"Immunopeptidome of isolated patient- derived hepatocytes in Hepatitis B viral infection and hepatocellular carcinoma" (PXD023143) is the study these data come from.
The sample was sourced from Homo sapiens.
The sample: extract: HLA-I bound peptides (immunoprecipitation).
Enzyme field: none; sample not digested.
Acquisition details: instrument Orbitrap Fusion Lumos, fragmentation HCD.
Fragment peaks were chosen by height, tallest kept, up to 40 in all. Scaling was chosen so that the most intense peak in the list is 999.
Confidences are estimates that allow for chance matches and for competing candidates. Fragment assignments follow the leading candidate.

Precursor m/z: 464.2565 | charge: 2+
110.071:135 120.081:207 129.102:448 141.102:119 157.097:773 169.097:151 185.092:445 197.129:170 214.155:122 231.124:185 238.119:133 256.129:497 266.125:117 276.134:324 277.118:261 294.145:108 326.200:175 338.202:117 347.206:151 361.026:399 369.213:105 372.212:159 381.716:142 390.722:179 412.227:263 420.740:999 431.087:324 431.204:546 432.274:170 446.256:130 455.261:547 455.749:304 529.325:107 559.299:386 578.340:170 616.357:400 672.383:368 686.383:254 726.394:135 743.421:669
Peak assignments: y2 +QF = 294.145, y3 +H = 431.204, y4 +K = 559.299, y5 +I = 672.383, y6 +A = 743.421, y6++ = 372.212, y7++ +P = 420.740, b2 +SP = 185.092, b3 +A = 256.129, b4 +I = 369.213, b7++ +KHQ = 381.716, y2-H2O = 276.134, y2-NH3 = 277.118, y6-NH3 = 726.394, y7-NH3++ = 412.227, b3-H2O = 238.119, b6-H2O = 616.357, a2 = 157.097, int(PA-CO) = 141.102, int(PA) = 169.097, int(HQ) = 266.125, immonium H = 110.071, immonium F = 120.081
Matches:
  SPAIKHQF (confidence 99%)
Modified residues: none; Elemental formula: C43H66N12O11; Monoisotopic mass: 926.4974 Da; Precursor error: +1.1 ppm; Intensity explained: 65%; Backbone bonds with an ion: 7 of 7; Neutral mass: 926.498 Da